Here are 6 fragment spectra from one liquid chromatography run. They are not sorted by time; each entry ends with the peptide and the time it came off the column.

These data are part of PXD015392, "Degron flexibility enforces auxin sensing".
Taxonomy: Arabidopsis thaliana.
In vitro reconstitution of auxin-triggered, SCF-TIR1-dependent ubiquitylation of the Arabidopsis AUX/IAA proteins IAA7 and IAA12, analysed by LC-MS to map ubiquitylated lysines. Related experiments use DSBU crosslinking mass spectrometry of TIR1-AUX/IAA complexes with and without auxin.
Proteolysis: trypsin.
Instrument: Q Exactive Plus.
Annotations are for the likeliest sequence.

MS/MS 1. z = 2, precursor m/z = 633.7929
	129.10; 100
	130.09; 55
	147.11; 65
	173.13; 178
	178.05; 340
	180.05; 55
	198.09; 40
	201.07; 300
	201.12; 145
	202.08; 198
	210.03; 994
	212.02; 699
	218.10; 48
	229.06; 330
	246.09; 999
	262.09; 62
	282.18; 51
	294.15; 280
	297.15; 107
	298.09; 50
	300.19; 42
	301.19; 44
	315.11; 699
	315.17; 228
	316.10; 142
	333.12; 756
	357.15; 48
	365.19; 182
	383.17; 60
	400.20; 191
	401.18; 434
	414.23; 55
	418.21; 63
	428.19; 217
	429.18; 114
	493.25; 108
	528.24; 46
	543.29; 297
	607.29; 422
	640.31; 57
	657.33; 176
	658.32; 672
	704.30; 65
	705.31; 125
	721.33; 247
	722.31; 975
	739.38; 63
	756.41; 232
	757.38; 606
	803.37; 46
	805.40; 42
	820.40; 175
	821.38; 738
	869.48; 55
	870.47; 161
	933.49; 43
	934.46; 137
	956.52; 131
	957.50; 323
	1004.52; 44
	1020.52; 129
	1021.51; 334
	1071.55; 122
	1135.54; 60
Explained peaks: 147.11 y1; 294.15 y2; 365.19 y3; 493.25 y4; 607.29 y5; 722.31 y6; 821.38 y7; 934.46 y8; 1021.51 y9; 1135.54 y10; 246.09 b2; 333.12 b3; 129.10 y1-H2O; 130.09 y1-NH3; 301.19 y3-CH4SO; 543.29 y5-CH4SO; 658.32 y6-CH4SO; 757.38 y7-CH4SO; 870.47 y8-CH4SO; 957.50 y9-CH4SO; 229.06 b2-NH3; 315.11 b3-H2O; 316.10 b3-NH3; 428.19 b4-H2O; 429.18 b4-NH3; 528.24 b5-NH3; 218.10 a2; 173.13 internal SL-CO; 201.12 internal SL; 202.08 internal NS; 282.18 internal SLV-H2O; 297.15 internal NSL-H2O; 300.19 internal SLV; 315.17 internal NSL; 414.23 internal NSLV
Top hit: MNSLVN(+0.98)NQAM(+15.99)K (prob. 95%)
Recorded at 35.0 min

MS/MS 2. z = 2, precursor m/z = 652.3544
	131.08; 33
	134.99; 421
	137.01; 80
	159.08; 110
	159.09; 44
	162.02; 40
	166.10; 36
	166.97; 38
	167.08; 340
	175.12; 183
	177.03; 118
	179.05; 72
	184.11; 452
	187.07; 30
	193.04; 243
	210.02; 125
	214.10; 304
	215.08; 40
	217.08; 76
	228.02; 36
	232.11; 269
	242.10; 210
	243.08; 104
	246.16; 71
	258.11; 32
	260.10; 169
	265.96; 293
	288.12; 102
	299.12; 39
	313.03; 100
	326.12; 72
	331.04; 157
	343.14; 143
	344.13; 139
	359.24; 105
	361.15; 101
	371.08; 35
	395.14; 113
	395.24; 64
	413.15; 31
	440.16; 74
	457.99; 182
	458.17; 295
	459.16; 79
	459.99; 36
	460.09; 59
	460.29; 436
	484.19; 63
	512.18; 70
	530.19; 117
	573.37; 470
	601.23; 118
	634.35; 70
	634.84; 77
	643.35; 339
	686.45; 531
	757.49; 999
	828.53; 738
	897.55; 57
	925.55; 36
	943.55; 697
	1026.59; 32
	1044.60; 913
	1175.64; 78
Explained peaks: 175.12 y1; 246.16 y2; 359.24 y3; 460.29 y4; 573.37 y5; 686.45 y6; 757.49 y7; 828.53 y8; 943.55 y9; 1044.60 y10; 1175.64 y11; 260.10 b2; 361.15 b3; 925.55 y9-H2O; 1026.59 y10-H2O; 242.10 b2-H2O; 243.08 b2-NH3; 343.14 b3-H2O; 344.13 b3-NH3; 458.17 b4-H2O; 530.19 b5-NH3; 601.23 b6-NH3; 232.11 a2; 643.35 p-H2O^2; 159.08 internal N(+0.98)A-CO; 187.07 internal N(+0.98)A; 217.08 internal TN(+0.98); 258.11 internal N(+0.98)AA; 288.12 internal TN(+0.98)A
Top hit: QMTN(+0.98)AALITIAR (prob. 99%)
Recorded at 62.5 min

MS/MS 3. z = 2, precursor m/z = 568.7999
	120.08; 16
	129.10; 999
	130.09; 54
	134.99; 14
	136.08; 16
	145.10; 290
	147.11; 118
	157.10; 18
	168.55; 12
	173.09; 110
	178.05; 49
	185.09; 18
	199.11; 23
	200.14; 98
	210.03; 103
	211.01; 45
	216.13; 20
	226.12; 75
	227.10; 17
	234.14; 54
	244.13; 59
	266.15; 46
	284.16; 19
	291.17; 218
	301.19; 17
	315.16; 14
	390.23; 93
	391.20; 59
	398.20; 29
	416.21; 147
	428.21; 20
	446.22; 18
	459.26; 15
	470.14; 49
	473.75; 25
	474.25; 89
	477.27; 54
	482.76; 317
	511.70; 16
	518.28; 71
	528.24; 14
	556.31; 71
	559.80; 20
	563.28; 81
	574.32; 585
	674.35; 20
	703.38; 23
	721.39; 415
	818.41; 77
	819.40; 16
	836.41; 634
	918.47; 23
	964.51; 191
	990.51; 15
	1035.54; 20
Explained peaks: 147.11 y1; 234.14 y2; 291.17 y3; 390.23 y4; 477.27 y5; 574.32 y6; 721.39 y7; 836.41 y8; 964.51 y9; 482.76 y9^2; 1035.54 y10; 518.28 y10^2; 173.09 b2; 301.19 b3; 416.21 b4; 563.28 b5; 129.10 y1-H2O; 130.09 y1-NH3; 216.13 y2-H2O; 459.26 y5-H2O; 556.31 y6-H2O; 703.38 y7-H2O; 818.41 y8-H2O; 473.75 y9-H2O^2; 474.25 y9-NH3^2; 284.16 b3-NH3; 398.20 b4-H2O; 145.10 a2; 559.80 p-H2O^2; 157.10 internal VG; 185.09 internal PS; 200.14 internal AK; 244.13 internal KD; 315.16 internal AKD; 391.20 internal KDF; 428.21 internal PSVGS; 120.08 imm. F
Top hit: TAKDFPSVGSK (prob. 99%)
Recorded at 59.5 min

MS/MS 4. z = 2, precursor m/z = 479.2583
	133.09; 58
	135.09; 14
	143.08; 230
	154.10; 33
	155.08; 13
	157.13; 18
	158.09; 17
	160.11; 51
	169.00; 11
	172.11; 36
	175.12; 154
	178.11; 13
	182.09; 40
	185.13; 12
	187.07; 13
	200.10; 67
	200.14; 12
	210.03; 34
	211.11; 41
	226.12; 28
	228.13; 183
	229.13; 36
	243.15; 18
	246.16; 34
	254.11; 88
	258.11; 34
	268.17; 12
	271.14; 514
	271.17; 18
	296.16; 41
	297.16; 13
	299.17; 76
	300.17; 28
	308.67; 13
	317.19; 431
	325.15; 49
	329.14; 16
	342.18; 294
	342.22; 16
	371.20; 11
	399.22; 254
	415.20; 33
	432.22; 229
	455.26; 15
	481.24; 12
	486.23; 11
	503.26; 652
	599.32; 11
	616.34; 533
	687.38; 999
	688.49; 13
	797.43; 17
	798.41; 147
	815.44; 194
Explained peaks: 175.12 y1; 246.16 y2; 317.19 y3; 432.22 y4; 503.26 y5; 616.34 y6; 308.67 y6^2; 687.38 y7; 815.44 y8; 143.08 b1; 271.14 b2; 342.18 b3; 455.26 b4; 158.09 y1-NH3; 229.13 y2-NH3; 300.17 y3-NH3; 415.20 y4-NH3; 486.23 y5-NH3; 797.43 y8-H2O; 798.41 y8-NH3; 399.22 y8-H2O^2; 254.11 b2-NH3; 325.15 b3-NH3; 243.15 a2; 157.13 internal AL-CO; 172.11 internal QA-CO; 185.13 internal AL; 187.07 internal AD; 200.10 internal QA; 258.11 internal ADA; 329.14 internal ADAA
Top hit: (+43.01)-VQALADAAR (prob. 90%)
Recorded at 64.3 min

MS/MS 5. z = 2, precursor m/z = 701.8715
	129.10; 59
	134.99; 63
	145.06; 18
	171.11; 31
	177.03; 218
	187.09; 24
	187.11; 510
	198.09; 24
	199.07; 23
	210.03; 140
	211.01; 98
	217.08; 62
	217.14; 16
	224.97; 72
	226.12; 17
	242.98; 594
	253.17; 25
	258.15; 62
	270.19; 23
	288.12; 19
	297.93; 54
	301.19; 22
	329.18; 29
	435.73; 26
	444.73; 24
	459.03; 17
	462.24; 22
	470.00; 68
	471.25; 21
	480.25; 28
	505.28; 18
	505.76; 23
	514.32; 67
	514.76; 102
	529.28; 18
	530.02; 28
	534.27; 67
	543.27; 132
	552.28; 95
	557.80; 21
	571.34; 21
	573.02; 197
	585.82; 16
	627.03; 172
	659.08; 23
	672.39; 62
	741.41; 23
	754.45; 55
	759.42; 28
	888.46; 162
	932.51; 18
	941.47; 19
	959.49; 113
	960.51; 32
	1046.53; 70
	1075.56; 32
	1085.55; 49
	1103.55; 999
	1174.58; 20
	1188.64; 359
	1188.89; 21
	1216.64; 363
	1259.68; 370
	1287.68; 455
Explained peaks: 187.11 y2; 270.19 b2; 514.32 b4; 571.34 b5; 672.39 b6; 759.42 b7; 888.46 b8; 444.73 b8^2; 959.49 b9; 480.25 b9^2; 1046.53 b10; 1103.55 b11; 552.28 b11^2; 1216.64 b12; 1287.68 b13; 253.17 b2-NH3; 741.41 b7-H2O; 435.73 b8-H2O^2; 471.25 b9-H2O^2; 514.76 b10-H2O^2; 1085.55 b11-H2O; 543.27 b11-H2O^2; 1075.56 a11; 1188.64 a12; 1259.68 a13; 145.06 internal SG; 171.11 internal GL; 199.07 internal SE-H2O; 217.08 internal SE; 258.15 internal SGL; 288.12 internal SEA; 329.18 internal ASGL
Top hit: LRIMGTSEASGLAP (prob. 99%)
Recorded at 58.7 min

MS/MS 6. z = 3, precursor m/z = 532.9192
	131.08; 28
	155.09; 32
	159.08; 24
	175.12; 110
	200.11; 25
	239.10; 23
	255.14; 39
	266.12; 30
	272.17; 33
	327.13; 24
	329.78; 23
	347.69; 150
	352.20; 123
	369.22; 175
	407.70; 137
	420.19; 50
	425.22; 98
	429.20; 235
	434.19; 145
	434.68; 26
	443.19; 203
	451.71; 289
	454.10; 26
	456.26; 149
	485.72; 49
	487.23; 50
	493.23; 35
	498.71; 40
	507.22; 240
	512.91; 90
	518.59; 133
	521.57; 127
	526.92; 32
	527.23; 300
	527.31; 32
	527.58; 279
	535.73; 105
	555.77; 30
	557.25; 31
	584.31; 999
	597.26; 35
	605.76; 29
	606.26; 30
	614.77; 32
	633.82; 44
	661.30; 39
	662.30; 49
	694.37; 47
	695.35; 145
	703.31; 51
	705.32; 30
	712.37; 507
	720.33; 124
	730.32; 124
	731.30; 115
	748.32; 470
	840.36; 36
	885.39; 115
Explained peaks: 175.12 y1; 272.17 y2; 369.22 y3; 456.26 y4; 584.31 y6; 712.37 y7; 425.22 y8^2; 555.77 y11^2; 200.11 b1; 487.23 b4; 748.32 b7; 885.39 b8; 443.19 b8^2; 507.22 b9^2; 535.73 b10^2; 614.77 b12^2; 255.14 y2-NH3; 352.20 y3-NH3; 694.37 y7-H2O; 695.35 y7-NH3; 347.69 y7-H2O^2; 730.32 b7-H2O; 731.30 b7-NH3; 434.19 b8-H2O^2; 434.68 b8-NH3^2; 498.71 b9-NH3^2; 605.76 b12-H2O^2; 606.26 b12-NH3^2; 703.31 b14-NH3^2; 720.33 a7; 526.92 p-H2O^3; 131.08 internal SA-CO; 159.08 internal SA; 266.12 internal HQ
Top hit: (+43.01)-RSAESSSHQGASPPR (prob. 85%)
Recorded at 23.2 min